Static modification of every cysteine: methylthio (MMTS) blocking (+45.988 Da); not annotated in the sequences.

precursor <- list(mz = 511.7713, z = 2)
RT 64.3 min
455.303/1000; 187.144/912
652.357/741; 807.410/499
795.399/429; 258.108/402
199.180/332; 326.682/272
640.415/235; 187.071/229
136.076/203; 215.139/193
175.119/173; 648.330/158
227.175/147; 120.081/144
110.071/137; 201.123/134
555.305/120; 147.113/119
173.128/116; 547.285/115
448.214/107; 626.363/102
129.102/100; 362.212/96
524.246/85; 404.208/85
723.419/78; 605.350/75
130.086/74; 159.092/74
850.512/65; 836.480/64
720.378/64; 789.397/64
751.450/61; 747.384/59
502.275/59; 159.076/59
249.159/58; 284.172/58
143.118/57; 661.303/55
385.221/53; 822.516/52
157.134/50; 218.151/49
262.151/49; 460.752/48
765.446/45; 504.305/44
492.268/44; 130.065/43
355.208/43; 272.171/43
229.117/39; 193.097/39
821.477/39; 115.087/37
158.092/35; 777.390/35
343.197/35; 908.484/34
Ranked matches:
#1 GEALPPWPR | 90%
Mods: none | Elemental formula: C48H71N13O12 | Calculated monoisotopic mass: 1021.5345 Da | Precursor mass error: -6.3 ppm | Matched intensity: 26% | Protein match: Mitochondrial coenzyme A transporter SLC25A42 (Slc25a42, P0C546) | Protein's organism: Rattus norvegicus | Precursor neutral mass: 1021.528 Da | Order not fixed by the main ion series: G1-E2, P6-W7
Fragment annotation: 158.092 is y1-NH3; 159.076 is a2; 159.092 is immonium W; 175.119 is y1; 187.071 is b2; 258.108 is b3; 272.171 is y2; 326.682 is y5++; 547.285 is b6-H2O; 555.305 is y4; 652.357 is y5; 765.446 is y6; 836.480 is y7
Further peaks fit a co-eluting peptide: LIFTVGESR [z=2] - 227.175 is b2; 262.151 is y2; 448.214 is y4; 648.330 is y6; 795.399 is y7; 908.484 is y8

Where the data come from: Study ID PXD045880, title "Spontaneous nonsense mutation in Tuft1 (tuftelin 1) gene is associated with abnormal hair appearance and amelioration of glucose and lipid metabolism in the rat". Material from Rattus norvegicus was analysed. Sample conditions: strain: BXH6 recombinant inbred; material: liver; genotype: Tuft1 nonsense mutant. The enzyme used for digestion was trypsin. These are HCD spectra acquired on Orbitrap Exploris 480.